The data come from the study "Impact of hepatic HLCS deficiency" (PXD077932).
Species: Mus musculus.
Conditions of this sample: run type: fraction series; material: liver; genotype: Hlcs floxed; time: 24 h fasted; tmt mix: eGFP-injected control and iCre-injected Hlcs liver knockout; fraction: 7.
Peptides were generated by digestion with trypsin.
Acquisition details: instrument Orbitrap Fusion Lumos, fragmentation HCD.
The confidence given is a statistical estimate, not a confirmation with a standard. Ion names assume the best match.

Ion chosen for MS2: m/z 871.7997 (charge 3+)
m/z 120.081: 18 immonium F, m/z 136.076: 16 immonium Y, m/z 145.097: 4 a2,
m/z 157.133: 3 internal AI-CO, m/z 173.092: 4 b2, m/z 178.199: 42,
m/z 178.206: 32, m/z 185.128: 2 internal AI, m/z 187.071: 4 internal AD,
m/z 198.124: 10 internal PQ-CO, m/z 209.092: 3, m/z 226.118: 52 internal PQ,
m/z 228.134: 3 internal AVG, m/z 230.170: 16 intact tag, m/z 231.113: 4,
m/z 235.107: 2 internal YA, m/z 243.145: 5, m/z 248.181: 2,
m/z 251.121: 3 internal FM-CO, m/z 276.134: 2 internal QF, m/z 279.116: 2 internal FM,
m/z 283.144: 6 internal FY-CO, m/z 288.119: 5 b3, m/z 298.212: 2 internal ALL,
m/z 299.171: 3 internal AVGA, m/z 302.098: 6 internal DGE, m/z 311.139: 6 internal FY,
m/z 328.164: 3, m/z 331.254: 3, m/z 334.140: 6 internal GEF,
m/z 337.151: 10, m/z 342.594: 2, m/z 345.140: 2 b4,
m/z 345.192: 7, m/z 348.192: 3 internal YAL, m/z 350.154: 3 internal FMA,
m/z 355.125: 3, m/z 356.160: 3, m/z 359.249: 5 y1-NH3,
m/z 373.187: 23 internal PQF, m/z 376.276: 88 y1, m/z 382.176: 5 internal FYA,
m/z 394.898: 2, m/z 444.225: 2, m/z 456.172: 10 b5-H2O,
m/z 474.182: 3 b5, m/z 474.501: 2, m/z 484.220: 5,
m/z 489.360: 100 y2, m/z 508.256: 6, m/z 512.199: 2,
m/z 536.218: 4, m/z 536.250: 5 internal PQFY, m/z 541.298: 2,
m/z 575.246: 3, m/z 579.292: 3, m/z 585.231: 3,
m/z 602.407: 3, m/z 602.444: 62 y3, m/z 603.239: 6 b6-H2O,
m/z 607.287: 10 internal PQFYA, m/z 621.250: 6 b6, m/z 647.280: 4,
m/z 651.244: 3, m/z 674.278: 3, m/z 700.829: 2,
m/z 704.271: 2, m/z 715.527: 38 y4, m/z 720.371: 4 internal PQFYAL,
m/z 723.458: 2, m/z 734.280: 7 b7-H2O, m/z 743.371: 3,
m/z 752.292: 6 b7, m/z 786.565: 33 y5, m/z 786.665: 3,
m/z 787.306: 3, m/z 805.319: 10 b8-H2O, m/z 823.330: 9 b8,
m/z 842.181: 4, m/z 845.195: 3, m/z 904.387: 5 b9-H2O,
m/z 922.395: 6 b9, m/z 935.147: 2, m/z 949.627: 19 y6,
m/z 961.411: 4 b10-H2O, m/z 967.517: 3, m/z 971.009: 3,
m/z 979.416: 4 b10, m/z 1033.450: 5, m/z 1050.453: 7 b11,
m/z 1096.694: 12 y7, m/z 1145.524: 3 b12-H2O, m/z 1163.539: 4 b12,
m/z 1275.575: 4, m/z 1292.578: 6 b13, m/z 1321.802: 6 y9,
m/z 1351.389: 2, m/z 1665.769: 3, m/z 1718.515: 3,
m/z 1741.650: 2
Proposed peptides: {"TADGEFMAVGAIEPQFYALLLK(tmt)": "almost certain, 99%"}
Mods: a TMT 6/10/11-plex tag on K22
Theoretical neutral mass: 2612.3763 Da
Mass error: +0.4 ppm
Share of listed intensity explained: 76%
Bonds covered: 19 of 21
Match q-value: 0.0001
Organism: Mus musculus
Order not shown by the fragments: T1-A2, P14-Q15